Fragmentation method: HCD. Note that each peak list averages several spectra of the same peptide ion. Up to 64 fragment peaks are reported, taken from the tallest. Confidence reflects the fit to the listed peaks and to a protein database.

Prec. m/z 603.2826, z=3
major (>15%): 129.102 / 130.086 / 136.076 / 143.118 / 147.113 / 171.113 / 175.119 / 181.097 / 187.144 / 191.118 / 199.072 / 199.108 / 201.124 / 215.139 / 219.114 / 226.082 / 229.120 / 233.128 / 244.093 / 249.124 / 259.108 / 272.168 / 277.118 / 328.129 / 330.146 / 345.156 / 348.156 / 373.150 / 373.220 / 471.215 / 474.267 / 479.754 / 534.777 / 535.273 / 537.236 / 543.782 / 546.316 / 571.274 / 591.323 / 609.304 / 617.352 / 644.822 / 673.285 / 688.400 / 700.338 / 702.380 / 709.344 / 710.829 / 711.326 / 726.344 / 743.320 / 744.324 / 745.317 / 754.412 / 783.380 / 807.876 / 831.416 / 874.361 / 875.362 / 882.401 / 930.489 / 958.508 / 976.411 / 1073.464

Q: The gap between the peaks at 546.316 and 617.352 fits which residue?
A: Gap of 71.036 observed, consistent with residue mass 71.037 for alanine (A).

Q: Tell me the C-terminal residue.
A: K, lysine.

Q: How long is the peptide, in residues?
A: 15 amino acid residues.

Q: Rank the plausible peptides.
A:
1. ENFEAMQGFHAGWRK - 99%

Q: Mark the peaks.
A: y1 at 147.113, y4 at 546.316, y5 at 617.352, y6 at 754.412, y8 at 958.508, y8^2 at 479.754, y9^2 at 543.782, y10^2 at 609.304, y11^2 at 644.822, y12^2 at 709.344, b2 at 244.093, y1-18 at 129.102, y1-17 at 130.086, y9-17^2 at 535.273, y12-18^2 at 700.338, b2-18 at 226.082, b3-18 at 373.150, internal-FEA-18 at 330.146, internal-FEA at 348.156

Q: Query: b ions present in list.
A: b2.

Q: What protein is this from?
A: Lactaldehyde dehydrogenase (aldA, P25553), residues 440 to 454.

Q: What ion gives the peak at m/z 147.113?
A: The ion y1 accounts for m/z 147.113: the last residue (K), charge 1+.